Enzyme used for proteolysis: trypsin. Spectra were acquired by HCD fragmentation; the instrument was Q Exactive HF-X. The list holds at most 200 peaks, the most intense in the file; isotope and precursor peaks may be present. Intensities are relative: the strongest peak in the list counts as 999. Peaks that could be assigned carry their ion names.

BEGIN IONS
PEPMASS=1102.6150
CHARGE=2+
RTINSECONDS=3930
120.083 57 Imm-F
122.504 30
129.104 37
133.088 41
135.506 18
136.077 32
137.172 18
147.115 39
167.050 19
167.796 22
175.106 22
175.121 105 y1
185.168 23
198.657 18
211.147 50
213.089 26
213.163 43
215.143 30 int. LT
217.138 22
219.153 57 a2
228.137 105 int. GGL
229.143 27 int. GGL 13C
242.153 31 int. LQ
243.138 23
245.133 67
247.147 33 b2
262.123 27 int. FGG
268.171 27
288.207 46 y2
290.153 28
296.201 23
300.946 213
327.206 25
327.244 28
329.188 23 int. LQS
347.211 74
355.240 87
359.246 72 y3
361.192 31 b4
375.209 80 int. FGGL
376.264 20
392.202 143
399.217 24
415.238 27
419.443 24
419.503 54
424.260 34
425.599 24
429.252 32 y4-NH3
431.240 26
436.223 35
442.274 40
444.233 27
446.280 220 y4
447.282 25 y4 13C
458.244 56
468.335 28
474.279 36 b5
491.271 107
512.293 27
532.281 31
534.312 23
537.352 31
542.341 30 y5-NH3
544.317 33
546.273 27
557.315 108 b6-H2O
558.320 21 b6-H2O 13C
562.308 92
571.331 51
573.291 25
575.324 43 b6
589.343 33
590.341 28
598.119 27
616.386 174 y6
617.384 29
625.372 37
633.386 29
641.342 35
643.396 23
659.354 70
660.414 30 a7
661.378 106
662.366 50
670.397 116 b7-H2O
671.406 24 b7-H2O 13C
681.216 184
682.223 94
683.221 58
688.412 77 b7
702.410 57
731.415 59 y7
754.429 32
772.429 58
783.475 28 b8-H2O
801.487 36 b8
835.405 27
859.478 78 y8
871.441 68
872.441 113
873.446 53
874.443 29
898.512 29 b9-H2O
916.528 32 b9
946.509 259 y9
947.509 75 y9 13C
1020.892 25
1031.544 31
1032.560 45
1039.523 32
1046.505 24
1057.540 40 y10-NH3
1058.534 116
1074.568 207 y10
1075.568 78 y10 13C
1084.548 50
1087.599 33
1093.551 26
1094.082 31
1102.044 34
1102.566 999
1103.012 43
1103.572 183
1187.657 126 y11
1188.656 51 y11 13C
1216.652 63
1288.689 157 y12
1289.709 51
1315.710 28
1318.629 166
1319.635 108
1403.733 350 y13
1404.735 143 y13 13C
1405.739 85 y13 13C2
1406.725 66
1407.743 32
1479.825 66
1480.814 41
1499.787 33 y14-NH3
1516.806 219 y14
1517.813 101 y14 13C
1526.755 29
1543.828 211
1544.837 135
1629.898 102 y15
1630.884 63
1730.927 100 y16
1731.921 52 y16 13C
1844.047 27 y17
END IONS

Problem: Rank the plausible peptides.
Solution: VFGGLTLLDTLQSQDGISALR 99%

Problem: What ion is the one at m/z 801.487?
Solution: m/z 801.487 is assigned as b8, that is, the first 8 residues (VFGGLTLL), charge 1+.

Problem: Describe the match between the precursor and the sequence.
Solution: Theoretical m/z = 1102.5997, thus error = +13.9 ppm.